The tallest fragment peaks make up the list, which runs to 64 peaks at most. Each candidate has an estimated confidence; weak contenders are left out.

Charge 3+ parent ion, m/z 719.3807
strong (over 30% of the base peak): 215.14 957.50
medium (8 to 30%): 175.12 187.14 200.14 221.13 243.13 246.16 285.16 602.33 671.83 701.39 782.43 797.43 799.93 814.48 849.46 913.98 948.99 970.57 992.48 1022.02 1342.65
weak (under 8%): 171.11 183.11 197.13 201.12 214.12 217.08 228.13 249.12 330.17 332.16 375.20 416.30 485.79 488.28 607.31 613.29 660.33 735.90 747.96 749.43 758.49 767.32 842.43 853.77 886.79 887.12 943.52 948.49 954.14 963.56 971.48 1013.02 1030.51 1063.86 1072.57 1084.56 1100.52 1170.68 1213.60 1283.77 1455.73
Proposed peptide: LESEVQRLEEELVNIEAR (high, 99%)
Mods: none; Chemical formula: C91H154N26O34; Precursor error: +3.8 ppm; Bond coverage: 16 of 17; From protein: Centrosomin (cnn, P54623); Organism: Drosophila melanogaster; Order not shown by the fragments: L8-E9
Marked peaks: y(1) 175.12 | int VQ-28 200.14 | int VN 214.12 | a(2) 215.14 | int ES 217.08 | int VQ 228.13 | b(2) 243.13 | y(2) 246.16 | b(3) 330.17 | y(3) 375.20 | y(4) 488.28 | y(5) 602.33 | b(10)^2 607.31 | b(11)^2 671.83 | y(6) 701.39 | y(12)^2 735.90 | y(13)^2 799.93 | y(7) 814.48 | b(7) 842.43 | y(14)^2 849.46 | y(15)^2 913.98 | y(8) 943.52 | y(16)-18^2 948.49 | y(16)-17^2 948.99 | y(16)^2 957.50 | y(17)-18^2 1013.02 | y(17)^2 1022.02 | y(9) 1072.57 | b(9) 1084.56 | b(10) 1213.60 | b(11) 1342.65 | b(12) 1455.73

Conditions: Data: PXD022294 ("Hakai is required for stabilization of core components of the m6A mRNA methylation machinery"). Origin (species): Drosophila melanogaster. Conditions of this sample: strain: S2R+; material: cells; genotype: control knockdown (lacZ dsRNA). enzyme=trypsin. Acquisition: HCD on Q Exactive Plus.